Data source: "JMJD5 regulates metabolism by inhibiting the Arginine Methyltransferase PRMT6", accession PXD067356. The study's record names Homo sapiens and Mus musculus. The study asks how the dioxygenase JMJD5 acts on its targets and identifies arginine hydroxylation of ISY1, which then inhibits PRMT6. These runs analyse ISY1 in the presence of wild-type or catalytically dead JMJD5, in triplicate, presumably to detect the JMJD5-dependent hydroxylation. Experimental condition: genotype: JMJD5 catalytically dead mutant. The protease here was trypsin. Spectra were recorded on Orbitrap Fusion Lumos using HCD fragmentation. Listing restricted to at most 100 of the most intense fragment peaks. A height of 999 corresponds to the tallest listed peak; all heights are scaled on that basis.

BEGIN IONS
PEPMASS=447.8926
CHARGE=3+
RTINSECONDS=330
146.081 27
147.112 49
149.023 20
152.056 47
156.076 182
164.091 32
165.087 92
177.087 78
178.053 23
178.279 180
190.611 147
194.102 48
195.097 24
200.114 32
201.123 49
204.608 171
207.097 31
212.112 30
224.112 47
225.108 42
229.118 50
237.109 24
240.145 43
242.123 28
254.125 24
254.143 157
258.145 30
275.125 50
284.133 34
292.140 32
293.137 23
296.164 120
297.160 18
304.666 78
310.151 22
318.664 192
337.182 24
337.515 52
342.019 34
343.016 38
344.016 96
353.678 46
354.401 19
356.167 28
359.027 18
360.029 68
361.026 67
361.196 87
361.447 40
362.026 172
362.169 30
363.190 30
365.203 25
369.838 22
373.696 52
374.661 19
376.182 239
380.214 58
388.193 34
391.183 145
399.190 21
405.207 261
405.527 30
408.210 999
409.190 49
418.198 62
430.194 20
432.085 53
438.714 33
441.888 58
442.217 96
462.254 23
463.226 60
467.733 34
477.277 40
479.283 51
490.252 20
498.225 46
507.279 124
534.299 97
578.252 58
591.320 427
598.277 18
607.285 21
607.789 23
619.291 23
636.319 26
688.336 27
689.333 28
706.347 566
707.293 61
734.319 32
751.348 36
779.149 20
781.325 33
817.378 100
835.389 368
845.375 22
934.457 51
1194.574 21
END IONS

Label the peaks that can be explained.
147.112: y1 +K, 477.277: y4 +SRS, 534.299: y5 +G, 591.320: y6 +G, 296.164: y6++, 706.347: y7 +D, 353.678: y7++, 835.389: y8 +E, 418.198: y8++, 934.457: y9 +V, 467.733: y9++, 200.114: b1 +[+43.0058]-R, 408.210: b3 +AH, 204.608: b3++, 507.279: b4 +V, 254.143: b4++, 636.319: b5 +E, 318.664: b5++, 751.348: b6 +D, 598.277: b11++, 688.336: y7-H2O, 817.378: y8-H2O, 409.190: y8-H2O++, 254.125: b2-NH3, 391.183: b3-NH3, 490.252: b4-NH3, 619.291: b5-NH3, 310.151: b5-NH3++, 734.319: b6-NH3, 380.214: a3, 479.283: a4, 441.888: p-H2O+++, 442.217: p-NH3+++, 201.123: VE-CO internal, 229.118: VE internal, 388.193: GSRS internal

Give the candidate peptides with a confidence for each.
[+43.0058]-RAHVEDGGSRSK (prob. 85%)

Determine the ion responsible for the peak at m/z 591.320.
m/z 591.320 is y6: the last 6 residues (GGSRSK), charge 1+.